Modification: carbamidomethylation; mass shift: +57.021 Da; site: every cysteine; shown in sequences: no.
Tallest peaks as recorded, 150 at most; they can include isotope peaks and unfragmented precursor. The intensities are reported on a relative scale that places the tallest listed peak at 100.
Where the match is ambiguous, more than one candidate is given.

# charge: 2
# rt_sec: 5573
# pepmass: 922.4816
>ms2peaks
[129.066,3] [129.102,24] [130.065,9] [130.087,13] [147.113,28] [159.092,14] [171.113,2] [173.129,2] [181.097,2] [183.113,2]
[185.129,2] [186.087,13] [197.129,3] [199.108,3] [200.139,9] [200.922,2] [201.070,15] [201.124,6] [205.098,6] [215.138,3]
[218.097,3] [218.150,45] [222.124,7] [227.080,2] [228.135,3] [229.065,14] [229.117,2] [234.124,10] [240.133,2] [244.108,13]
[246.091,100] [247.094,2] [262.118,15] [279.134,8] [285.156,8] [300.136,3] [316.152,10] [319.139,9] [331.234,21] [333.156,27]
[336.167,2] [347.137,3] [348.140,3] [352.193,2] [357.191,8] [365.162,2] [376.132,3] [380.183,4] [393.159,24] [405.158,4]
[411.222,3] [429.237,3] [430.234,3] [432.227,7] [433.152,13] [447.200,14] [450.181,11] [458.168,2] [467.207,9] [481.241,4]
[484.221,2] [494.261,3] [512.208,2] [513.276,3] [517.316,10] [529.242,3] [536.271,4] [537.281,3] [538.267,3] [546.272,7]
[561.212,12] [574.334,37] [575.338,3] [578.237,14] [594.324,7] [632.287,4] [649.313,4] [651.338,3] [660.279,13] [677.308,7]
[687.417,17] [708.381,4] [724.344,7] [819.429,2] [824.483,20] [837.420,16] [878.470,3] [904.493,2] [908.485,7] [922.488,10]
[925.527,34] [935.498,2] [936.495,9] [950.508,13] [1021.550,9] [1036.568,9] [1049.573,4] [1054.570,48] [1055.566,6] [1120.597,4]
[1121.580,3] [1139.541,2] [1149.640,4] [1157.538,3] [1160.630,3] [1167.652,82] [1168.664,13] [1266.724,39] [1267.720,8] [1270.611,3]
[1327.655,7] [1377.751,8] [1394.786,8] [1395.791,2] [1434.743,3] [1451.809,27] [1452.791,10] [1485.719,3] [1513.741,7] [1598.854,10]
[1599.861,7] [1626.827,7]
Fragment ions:
ion	m/z
y(1) +K	147.113
y(2) +A	218.150
y(3) +I	331.234
y(4) +W	517.316
y(5) +G	574.334
y(6) +L	687.417
y(7) +H	824.483
y(8) +T	925.527
y(9) +E	1054.570
y(10) +L	1167.652
y(11) +V	1266.724
y(12) +Q	1394.786
y(13) +G	1451.809
y(14) +F	1598.854
b(2) +MN	246.091
b(3) +F	393.159
b(4) +G	450.181
b(5) +Q	578.237
b(6) +V	677.308
b(10)	1157.538
b(11) +L	1270.611
b(12) +G	1327.655
b(13) +W	1513.741
b(14) +I	1626.827
y(1)-H2O	129.102
y(1)-NH3	130.087
y(2)-H2O	200.139
y(2)-NH3	201.124
y(8)-NH3	908.485
y(9)-H2O	1036.568
y(10)-H2O	1149.640
y(12)-NH3	1377.751
b(2)-NH3	229.065
b(3)-NH3	376.132
b(4)-NH3	433.152
b(5)-NH3	561.212
b(6)-NH3	660.279
b(10)-H2O	1139.541
a(2)	218.097
a(3)	365.162
a(6)	649.313
int(LG)	171.113
int(IA)	185.129
int(GQ)	186.087
int(FG)	205.098
int(QV)	228.135
int(NF-CO)	234.124
int(GW)	244.108
int(NF)	262.118
int(GQV)	285.156
int(NFG)	319.139
int(FGQ)	333.156
int(LGW)	357.191
int(FGQV)	432.227
int(NFGQ)	447.200
int(LETH)	481.241
immonium W	159.092
b(2) iso1	247.094
y(5) iso1	575.338
y(9) iso1	1055.566
y(10) iso1	1168.664
y(11) iso1	1267.720
y(12) iso1	1395.791
y(14) iso1	1599.861
Sequence: MNFGQVLETHLGWIAK
Estimated probability: 99%
Molecular formula: C85H130N22O22S
Error: +1.9 ppm
Explained intensity: 78%
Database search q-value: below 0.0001
Residues whose order the peaks leave open: M1-N2

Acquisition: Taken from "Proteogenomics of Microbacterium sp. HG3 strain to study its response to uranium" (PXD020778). Sample from Microbacterium sp. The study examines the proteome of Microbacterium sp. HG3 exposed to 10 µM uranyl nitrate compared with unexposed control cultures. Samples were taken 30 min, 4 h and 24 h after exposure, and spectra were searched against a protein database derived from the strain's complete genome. Protease used: trypsin. Run on Q Exactive HF.